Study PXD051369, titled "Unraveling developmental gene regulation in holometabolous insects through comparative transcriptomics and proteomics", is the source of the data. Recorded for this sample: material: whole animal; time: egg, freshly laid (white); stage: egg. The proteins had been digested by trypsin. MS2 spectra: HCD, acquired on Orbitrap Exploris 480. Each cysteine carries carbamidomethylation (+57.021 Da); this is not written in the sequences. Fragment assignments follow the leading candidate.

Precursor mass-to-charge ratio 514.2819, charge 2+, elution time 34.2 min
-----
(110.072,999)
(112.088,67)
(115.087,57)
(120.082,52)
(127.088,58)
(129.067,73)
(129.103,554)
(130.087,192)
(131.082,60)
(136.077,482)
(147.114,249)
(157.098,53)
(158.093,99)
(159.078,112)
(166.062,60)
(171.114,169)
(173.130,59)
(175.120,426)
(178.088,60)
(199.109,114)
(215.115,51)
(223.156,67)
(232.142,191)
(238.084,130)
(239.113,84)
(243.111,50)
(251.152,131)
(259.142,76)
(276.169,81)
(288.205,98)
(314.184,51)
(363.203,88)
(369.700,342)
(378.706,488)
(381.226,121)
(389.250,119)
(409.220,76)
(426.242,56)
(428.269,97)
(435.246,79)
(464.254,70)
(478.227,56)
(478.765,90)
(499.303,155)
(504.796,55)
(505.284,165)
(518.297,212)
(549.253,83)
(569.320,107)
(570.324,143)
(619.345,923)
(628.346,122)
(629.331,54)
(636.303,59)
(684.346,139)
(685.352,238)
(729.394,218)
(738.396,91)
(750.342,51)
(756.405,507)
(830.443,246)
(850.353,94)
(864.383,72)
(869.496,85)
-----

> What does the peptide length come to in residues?
The peptide is 9 residues long.

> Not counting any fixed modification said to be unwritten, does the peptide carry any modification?
No modifications to list.

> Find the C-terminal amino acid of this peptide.
R = arginine.

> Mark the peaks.
175.120  y1 +R
276.169  y2 +T
389.250  y3 +I
518.297  y4 +E
619.345  y5 +T
756.405  y6 +H
378.706  y6++
869.496  y7 +L
435.246  y7++
478.765  y8++ +S
159.078  b2 +AS
409.220  b4 +LH
158.093  y1-NH3
259.142  y2-NH3
738.396  y6-H2O
369.700  y6-H2O++
426.242  y7-H2O++
131.082  a2
381.226  a4
223.156  internal LH-CO
251.152  internal LH
110.072  immonium H
112.088  immonium R-NH3

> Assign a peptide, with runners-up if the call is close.
ASLHTEITR (prob. 99%)